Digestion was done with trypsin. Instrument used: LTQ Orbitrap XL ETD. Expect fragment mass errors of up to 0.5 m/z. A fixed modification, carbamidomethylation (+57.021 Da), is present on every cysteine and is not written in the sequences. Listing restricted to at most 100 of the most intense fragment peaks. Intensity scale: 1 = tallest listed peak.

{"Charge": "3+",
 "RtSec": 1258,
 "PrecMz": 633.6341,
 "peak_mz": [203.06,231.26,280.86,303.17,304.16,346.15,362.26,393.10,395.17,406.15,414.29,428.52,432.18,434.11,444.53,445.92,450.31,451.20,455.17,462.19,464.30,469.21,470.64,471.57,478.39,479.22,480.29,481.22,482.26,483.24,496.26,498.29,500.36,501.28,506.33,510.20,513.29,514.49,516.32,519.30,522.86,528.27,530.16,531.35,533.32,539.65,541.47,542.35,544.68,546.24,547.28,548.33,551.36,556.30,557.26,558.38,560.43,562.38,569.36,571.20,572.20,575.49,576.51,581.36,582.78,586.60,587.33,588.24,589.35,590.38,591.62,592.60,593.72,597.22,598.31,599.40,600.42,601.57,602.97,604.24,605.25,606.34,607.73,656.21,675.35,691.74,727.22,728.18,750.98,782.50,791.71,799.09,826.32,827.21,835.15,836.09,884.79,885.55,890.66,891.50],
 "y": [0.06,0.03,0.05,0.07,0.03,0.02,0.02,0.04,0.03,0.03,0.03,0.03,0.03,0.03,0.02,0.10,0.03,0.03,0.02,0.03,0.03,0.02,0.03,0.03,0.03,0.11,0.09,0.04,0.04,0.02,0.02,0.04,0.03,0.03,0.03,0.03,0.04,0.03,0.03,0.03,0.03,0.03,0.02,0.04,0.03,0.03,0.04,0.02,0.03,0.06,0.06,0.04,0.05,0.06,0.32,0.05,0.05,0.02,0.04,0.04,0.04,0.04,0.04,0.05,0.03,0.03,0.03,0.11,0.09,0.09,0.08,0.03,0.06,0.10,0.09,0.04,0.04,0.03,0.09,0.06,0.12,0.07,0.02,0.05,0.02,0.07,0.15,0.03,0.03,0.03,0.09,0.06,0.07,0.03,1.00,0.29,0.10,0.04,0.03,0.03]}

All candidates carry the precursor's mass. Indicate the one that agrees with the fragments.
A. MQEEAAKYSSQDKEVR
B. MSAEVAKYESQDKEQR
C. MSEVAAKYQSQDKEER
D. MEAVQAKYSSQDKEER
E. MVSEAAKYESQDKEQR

E, that is, MVSEAAKYESQDKEQR. Number of matched b and y ions: 8 for A, 15 for B, 12 for C, 7 for D and 19 for E.

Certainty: 0.99
Fragment matches: y2 (303.17), y7^2 (445.92), y14^3 (557.26), y5 (675.35), y12^2 (727.22), y13^2 (791.71), y14^2 (835.15), y15^2 (884.79)